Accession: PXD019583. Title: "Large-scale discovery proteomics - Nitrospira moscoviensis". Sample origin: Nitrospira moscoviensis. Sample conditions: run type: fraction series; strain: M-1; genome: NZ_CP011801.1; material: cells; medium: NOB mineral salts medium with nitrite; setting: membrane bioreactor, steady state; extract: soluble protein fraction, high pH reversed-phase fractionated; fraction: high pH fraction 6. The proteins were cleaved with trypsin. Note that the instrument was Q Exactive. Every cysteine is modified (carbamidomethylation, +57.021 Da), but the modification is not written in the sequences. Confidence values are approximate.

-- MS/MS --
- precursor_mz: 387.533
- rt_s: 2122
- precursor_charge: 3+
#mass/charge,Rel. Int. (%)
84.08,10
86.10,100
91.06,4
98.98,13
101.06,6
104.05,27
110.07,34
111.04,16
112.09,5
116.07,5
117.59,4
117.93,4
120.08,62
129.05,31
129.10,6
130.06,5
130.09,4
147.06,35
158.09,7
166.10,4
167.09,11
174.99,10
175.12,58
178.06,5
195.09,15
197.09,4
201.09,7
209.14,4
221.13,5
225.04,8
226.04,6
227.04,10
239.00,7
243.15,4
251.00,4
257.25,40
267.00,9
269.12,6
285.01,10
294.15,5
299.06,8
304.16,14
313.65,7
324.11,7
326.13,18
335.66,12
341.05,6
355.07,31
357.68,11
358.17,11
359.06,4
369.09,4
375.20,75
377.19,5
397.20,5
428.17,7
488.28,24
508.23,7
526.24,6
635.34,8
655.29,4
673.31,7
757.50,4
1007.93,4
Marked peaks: y(1)+ 175.12, y(2)+ 304.16, y(3)+ 375.20, y(4)+ 488.28, y(5)+ 635.34, b(3)+ 326.13, b(5)+ 526.24, b(6)+ 673.31, y(1)-NH3+ 158.09, y(3)-NH3+ 358.17, b(5)-H2O+ 508.23, b(6)-H2O+ 655.29, GH-CO internal 167.09, GH internal 195.09, AE internal 201.09, GHV internal 294.15, imm. L/I 86.10, imm. M 104.05, imm. H 110.07, imm. R-NH3 112.09, imm. F 120.08
What it could be:
  MGHVTFLAER | secure, 99%
PTMs: none | Molecular formula: C51H81N15O14S | Intensity explained: 56% | Backbone bonds with an ion: 6 of 9 | Measured neutral mass: 1159.577 Da